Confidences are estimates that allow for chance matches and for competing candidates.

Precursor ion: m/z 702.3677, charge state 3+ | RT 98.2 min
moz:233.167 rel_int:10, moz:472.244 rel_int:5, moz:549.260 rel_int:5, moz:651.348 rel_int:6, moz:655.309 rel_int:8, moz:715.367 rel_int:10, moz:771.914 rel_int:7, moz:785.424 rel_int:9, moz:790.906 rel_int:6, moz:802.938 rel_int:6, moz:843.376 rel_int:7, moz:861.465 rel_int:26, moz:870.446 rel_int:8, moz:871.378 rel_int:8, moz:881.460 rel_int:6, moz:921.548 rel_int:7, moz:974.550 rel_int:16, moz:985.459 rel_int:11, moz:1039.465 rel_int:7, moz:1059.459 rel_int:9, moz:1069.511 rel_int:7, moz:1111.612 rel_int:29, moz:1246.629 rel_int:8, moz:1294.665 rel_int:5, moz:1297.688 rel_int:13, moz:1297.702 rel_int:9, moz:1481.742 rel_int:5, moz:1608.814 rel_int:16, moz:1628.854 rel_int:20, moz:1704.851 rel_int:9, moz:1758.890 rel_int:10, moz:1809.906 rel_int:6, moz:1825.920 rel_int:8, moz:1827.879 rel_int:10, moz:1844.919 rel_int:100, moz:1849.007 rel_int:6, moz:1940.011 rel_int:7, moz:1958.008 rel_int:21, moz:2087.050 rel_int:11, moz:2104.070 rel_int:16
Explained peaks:
861.465  y(8)+
974.550  y(9)+
1111.612  y(10)+
1297.688  y(11)+
1628.854  y(14)+
1844.919  y(16)+
1958.008  y(17)+
870.446  y(15)-H2O++
1940.011  y(17)-H2O+
1827.879  b(16)-H2O+
233.167  a(2)+
Likeliest peptide: FLSESLMWHISSQVAELK - probable
Mods: none | Error: +7.1 ppm | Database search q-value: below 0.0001 | Organism: Homo sapiens | Precursor neutral mass: 2104.081 Da

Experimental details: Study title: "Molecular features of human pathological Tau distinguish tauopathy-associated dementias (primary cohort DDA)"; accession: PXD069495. Sample species: Homo sapiens. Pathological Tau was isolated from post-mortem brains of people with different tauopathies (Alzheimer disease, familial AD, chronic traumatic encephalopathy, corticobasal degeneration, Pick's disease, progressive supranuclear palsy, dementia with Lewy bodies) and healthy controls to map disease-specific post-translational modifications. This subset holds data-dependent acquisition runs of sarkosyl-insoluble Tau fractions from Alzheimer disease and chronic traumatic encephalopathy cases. Experimental condition: material: cerebral cortex; clinical group: chronic traumatic encephalopathy; extract: sarkosyl-insoluble fraction. The enzyme used for digestion was trypsin. The instrument used was timsTOF Pro.